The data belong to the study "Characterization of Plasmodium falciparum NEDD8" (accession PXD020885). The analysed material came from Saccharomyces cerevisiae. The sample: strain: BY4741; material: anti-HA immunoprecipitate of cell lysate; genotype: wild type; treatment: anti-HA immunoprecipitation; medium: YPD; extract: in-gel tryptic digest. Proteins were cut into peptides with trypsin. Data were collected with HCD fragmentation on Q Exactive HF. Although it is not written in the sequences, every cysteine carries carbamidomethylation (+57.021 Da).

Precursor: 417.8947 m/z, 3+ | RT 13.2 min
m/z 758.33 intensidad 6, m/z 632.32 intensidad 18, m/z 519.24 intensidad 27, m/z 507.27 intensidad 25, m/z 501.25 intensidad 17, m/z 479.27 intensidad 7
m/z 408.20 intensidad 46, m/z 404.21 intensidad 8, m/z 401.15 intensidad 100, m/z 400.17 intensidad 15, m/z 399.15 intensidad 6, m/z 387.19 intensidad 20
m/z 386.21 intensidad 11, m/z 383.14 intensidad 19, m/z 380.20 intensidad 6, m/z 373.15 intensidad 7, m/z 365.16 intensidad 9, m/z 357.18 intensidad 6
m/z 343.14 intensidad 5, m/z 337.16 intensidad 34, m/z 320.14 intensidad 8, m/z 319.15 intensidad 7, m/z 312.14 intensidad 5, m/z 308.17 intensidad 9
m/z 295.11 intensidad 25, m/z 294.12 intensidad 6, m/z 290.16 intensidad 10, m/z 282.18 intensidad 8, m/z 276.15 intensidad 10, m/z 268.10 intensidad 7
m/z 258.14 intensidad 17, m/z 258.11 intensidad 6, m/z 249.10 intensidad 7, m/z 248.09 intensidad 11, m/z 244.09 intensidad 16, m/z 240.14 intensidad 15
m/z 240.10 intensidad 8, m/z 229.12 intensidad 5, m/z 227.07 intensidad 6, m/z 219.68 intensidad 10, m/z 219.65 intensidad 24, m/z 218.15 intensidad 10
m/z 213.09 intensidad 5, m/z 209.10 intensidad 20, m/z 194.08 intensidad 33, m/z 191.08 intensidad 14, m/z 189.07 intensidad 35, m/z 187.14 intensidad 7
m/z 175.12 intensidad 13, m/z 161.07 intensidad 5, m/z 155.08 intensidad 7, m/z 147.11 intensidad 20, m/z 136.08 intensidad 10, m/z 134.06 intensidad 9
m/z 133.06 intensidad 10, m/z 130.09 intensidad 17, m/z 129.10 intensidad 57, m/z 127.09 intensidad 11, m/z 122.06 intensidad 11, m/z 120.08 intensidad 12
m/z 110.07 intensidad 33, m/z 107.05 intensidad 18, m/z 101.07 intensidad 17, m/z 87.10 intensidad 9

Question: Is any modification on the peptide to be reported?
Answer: No, there is none to report.

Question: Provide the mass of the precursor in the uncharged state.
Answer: Subtract 1.00728 from the m/z and multiply the result by 3: 1250.662 Da.

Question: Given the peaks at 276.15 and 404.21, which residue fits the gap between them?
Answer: Gap of 128.06 observed, consistent with residue mass 128.06 for glutamine (Q).

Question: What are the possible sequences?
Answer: AQHAVILDQEK, confident, 99%

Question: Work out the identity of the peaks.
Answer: Q immonium 101.07, H immonium 110.07, y1-H2O 129.10, y1-NH3 130.09, y1 147.11, y2-H2O 258.14, y2 276.15, internal-HAV 308.17, b3-H2O 319.15, b3-NH3 320.14, b3 337.16, internal-LDQ 357.18, a4 380.20, y3-H2O 386.21, y3-NH3 387.19, y3 404.21, b4 408.20, a5 479.27, b5 507.27, y4 519.24, y5 632.32

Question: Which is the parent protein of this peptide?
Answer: Small ribosomal subunit protein eS25A (RPS25A, Q3E792), residues 36 to 46 (shared; other genes: 1).

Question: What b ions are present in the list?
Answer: b3, b4 and b5.

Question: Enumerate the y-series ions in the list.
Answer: y1, y2, y3, y4 and y5.

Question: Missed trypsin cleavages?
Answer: No site was missed.